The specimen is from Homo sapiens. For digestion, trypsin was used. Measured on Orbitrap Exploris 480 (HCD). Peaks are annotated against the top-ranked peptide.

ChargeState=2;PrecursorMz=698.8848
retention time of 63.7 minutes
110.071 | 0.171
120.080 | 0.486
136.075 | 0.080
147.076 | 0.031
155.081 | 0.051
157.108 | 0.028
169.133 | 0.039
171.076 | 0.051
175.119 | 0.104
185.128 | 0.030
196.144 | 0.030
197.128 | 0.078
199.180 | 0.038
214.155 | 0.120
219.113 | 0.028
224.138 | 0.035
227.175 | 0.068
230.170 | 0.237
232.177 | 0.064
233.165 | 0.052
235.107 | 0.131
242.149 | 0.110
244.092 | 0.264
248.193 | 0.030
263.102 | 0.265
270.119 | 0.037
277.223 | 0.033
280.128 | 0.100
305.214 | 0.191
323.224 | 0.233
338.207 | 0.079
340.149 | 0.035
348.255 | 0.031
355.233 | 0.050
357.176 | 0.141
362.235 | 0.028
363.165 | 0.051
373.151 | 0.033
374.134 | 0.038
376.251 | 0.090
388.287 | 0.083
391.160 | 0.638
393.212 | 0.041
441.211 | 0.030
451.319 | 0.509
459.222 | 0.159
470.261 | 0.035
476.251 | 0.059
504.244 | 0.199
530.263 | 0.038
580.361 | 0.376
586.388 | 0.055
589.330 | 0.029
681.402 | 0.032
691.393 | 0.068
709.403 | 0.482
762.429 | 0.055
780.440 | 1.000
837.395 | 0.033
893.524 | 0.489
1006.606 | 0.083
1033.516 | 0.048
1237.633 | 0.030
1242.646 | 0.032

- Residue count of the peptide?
  9 residues.

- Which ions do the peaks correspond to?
  y4 780.440, b3 391.160, y1 451.319, y5 893.524, imm(F) 120.080, y3 709.403, y2 580.361, b2 263.102, internal DQ 244.092, b4 504.244, cleaved tag 305.214, internal DQL 357.176, a2 235.107, internal QL-CO 214.155, internal QL 242.149, y6 1006.606, internal LL 227.175, y3-H2O 691.393, a4 476.251, y4-H2O 762.429, a3 363.165, internal QLL 355.233, b3-NH3 374.134, internal LL-CO 199.180, internal DQLL 470.261, b3-H2O 373.151, internal LA 185.128

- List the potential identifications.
  FDQLLAEEK[TMTpro]
Conf.: 99%